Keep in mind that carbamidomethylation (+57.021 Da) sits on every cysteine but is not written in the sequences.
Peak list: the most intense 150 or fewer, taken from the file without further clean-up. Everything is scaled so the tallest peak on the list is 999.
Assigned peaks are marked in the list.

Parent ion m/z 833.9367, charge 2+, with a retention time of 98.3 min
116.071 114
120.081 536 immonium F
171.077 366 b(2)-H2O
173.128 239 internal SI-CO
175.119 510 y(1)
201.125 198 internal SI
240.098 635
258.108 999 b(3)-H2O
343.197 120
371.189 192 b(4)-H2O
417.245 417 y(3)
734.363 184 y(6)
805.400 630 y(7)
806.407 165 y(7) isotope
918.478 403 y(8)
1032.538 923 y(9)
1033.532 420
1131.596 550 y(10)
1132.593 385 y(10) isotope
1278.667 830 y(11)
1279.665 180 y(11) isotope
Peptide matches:
- STSIFVNIATTDLER [near certain]
Mods: none; Chemical formula: C72H119N19O26; Share of listed intensity explained: 86%; Precursor neutral mass: 1665.859 Da; Residues the ladder does not order: S1-I4, T10-D12, L13-E14

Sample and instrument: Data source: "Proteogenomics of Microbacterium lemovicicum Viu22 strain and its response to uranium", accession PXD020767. Sample species: Microbacterium sp. LEw-1055. The sample: strain: Viu22. The digest was prepared with trypsin. Mass spectrometer: Q Exactive HF.